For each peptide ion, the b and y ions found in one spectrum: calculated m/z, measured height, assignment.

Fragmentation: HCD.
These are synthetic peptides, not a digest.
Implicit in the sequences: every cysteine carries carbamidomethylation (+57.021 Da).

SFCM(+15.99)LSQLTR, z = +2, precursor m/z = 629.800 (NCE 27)
175.119 21 y1+
235.108 22 b2+
276.167 22 y2+
389.251 20 y3+
395.138 39 b3+
512.749 100 y8++
517.309 26 y4+
542.174 12 b4+
586.284 14 y9++
604.341 95 y5+
655.258 5 b5+
717.425 96 y6+
864.461 71 y7+
1024.491 60 y8+

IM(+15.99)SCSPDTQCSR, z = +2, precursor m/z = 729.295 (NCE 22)
175.119 3 y1+
261.127 80 b2+
262.151 5 y2+
348.159 15 b3+
422.182 15 y3+
508.189 13 b4+
550.240 8 y4+
555.719 2 y9++
595.221 23 b5+
599.235 8 y10++
651.288 12 y5+
672.753 31 y11++
766.315 3 y6+
807.301 7 b7+
863.368 65 y7+
908.349 4 b8+
950.400 35 y8+
1036.407 6 b9+
1110.430 17 y9+
1196.438 4 b10+
1197.462 100 y10+
1283.470 1 b11+

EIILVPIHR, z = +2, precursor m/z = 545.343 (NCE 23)
175.119 3 y1+
243.134 25 b2+
261.661 2 y4++
311.195 2 y5++
312.178 1 y2+
356.218 22 b3+
367.737 4 y6++
424.279 25 y7++
469.302 21 b4+
480.821 2 y8++
522.315 100 y4+
568.370 16 b5+
621.383 33 y5+
734.467 38 y6+
847.551 27 y7+
915.566 2 b8+

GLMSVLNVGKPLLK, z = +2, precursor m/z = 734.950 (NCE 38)
147.113 14 y1+
171.113 24 b2+
260.197 24 y2+
302.153 12 b3+
373.281 5 y3+
389.185 13 b4+
434.784 3 y8++
470.334 100 y4+
488.254 3 b5+
491.326 3 y9++
540.861 1 y10++
584.377 1 y11++
598.429 8 y5+
649.897 1 y12++
655.450 33 y6+
754.519 17 y7+
814.449 2 b8+
868.561 26 y8+
981.646 31 y9+
1080.714 7 y10+
1167.746 11 y11+
1298.786 3 y12+

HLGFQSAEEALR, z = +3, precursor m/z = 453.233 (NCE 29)
175.119 47 y1+
251.150 25 b2+
288.203 15 y2+
292.153 10 b5++
308.172 12 b3+
335.669 3 b6++
359.240 38 y3+
455.240 41 b4+
488.283 61 y4+
535.749 4 b10++
583.299 23 b5+
617.325 100 y5+
670.331 24 b6+
688.362 27 y6+
741.368 5 b7+
775.394 38 y7+

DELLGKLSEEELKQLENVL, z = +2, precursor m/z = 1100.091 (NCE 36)
132.102 1 y1+
231.170 3 y2+
245.077 88 b2+
345.213 2 y3+
358.161 100 b3+
471.245 19 b4+
474.256 1 y4+
528.266 9 b5+
587.340 1 y5+
622.306 1 b11++
656.361 6 b6+
678.848 1 b12++
715.398 2 y6+
742.896 1 b13++
769.445 21 b7+
806.925 7 b14++
836.462 1 y14++
843.493 7 y7+
856.477 7 b8+
863.467 4 b15++
864.973 2 y15++
921.515 1 y16++
927.988 4 b16++
956.578 2 y8+
978.057 1 y17++
985.010 5 b17++
985.520 10 b9+
1034.544 5 b18++
1042.578 1 y18++
1085.620 2 y9+
1114.563 3 b10+
1214.663 1 y10+
1243.605 4 b11+
1343.705 1 y11+
1356.689 4 b12+
1430.737 1 y12+
1484.784 1 b13+

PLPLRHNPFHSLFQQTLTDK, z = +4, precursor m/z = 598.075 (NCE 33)
147.113 21 y1+
211.144 52 b2+
262.140 18 y2+
358.207 14 b9+++
363.187 27 y3+
403.893 5 b10+++
414.746 4 b7++
432.904 7 b11+++
476.271 14 y4+
521.272 5 y13+++
536.806 4 b9++
559.286 6 y14+++
577.319 24 y5+
605.336 7 b10++
648.852 7 b11++
659.344 12 y11++
705.378 22 y6+
705.394 22 b12++
727.052 100 y18+++
764.746 8 y19+++
778.928 7 b13++
781.404 8 y13++
833.436 11 y7+
838.426 3 y14++
842.957 6 b14++
980.505 20 y8+
1093.589 5 y9+
1180.621 14 y10+
1317.680 4 y11+